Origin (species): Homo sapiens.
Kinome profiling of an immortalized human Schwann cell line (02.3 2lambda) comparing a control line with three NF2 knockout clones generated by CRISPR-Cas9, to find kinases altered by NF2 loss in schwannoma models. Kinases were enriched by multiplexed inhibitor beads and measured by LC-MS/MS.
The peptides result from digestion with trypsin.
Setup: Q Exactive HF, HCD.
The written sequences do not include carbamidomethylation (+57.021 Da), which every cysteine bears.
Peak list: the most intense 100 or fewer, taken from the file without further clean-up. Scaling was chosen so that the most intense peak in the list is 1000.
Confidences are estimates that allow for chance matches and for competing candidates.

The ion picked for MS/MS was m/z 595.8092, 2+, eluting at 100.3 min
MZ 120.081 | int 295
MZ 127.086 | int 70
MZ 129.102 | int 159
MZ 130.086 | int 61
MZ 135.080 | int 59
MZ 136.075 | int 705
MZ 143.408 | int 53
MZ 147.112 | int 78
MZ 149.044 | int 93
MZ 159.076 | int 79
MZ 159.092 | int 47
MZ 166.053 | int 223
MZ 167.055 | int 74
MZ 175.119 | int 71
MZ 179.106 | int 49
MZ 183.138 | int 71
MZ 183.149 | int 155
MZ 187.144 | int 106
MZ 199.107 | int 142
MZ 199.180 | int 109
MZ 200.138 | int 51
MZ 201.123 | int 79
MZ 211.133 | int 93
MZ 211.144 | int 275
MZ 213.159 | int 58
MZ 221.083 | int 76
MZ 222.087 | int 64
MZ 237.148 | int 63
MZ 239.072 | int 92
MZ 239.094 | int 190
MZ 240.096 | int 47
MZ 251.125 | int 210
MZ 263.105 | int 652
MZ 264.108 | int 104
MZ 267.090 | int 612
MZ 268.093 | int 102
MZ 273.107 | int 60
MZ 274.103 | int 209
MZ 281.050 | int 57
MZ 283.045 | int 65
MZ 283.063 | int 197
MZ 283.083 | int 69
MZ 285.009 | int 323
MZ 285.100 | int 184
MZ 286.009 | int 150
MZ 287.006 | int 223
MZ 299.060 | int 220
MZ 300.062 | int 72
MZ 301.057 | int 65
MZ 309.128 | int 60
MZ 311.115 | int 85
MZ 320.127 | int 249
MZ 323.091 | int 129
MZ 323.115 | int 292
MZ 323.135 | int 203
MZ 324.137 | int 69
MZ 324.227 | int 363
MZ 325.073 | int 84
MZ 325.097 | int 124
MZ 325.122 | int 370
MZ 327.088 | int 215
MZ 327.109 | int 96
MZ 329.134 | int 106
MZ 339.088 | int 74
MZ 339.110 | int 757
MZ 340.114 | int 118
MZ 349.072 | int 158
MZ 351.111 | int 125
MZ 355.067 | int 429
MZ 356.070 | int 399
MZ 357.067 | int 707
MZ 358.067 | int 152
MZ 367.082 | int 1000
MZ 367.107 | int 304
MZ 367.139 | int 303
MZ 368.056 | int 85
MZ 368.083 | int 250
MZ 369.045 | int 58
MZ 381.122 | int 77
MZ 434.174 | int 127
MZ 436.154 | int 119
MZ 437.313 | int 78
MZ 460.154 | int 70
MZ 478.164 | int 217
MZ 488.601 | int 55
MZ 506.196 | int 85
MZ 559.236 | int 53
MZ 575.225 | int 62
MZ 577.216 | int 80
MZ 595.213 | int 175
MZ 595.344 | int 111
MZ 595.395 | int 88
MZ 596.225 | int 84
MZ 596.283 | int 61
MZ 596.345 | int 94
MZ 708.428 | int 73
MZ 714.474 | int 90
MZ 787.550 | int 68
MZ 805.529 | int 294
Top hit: IPIIVGDYGPM(ox), near certain
PTMs: oxidation on M11; Elemental formula: C55H87N11O16S; Theoretical neutral mass: 1189.6053 Da; Error: -1.2 ppm; Backbone bonds with an ion: 7 of 10; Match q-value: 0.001; From protein: Sorting nexin-9 (SNX9, Q9Y5X1); Taxon: Homo sapiens; Observed mass: 1189.604 Da; Order not shown by the fragments: I1-P2, V5-D7
Peak assignments:
136.08	Y immonium
166.05	y1
167.06	y1 isotope
183.15	a2
199.11	y2-CH4SO
211.14	b2
263.11	y2
264.11	y2 isotope
320.13	y3
324.23	b3
437.31	b4
708.43	b7